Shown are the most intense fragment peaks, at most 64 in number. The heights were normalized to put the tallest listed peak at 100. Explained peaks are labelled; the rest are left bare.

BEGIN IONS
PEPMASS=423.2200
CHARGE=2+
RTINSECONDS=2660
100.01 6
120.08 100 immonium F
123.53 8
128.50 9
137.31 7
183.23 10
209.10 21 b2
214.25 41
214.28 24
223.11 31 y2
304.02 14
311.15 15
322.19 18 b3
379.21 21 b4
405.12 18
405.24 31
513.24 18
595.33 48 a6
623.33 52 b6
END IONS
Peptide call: AHLGPFFG (prob. 98%)
PTMs: none
Calculated monoisotopic mass: 844.4232 Da
Precursor error: +2.7 ppm
Share of listed intensity explained: 59%
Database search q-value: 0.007
Protein match: Enamelin (ENAM, Q9NRM1)
Residues: 72-79
Taxon: Homo sapiens
Measured neutral mass: 844.425 Da

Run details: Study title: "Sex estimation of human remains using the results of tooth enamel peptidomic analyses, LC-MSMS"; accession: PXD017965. Sample organism: Homo sapiens. Experimental condition: material: tooth enamel (archaeological remains). Protease: none. The data come from Q Exactive.